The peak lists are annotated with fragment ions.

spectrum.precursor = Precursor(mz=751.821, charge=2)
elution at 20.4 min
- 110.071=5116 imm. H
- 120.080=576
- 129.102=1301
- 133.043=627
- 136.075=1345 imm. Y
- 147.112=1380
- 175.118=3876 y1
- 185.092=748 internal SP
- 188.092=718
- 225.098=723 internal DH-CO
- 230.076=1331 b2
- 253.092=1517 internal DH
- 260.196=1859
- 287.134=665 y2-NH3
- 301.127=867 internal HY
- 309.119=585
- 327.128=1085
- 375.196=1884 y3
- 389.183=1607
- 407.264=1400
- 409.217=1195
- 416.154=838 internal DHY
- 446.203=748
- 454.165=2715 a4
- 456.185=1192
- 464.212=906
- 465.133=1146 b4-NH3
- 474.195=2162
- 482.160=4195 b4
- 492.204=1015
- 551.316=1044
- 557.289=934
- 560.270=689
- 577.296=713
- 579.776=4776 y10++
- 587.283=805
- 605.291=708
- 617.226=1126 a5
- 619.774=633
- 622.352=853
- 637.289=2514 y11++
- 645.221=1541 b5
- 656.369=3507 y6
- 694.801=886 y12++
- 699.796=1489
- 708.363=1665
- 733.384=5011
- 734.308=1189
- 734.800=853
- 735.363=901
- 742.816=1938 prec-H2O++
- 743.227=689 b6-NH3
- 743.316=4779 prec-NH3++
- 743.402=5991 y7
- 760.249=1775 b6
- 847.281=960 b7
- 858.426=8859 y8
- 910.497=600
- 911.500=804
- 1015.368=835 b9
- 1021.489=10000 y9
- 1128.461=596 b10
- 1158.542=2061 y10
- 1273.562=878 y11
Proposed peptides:
#1 NDDHYDSPAIAER - high, 90%
Modified residues: none; Molecular formula: C62H91N19O25; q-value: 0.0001; Observed mass: 1501.627 Da; Peptide ends: one end was not made by the enzyme; Residues the ladder does not order: P8-A9, A11-E12

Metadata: Sample from Actinia fragacea. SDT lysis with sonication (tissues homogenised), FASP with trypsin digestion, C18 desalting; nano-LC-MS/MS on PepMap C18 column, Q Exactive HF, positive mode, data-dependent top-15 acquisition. Experimental condition: extract: SDT buffer protein extract, trypsin digest. enzyme=trypsin. The measurements used Q Exactive HF as the mass spectrometer and HCD for fragmentation.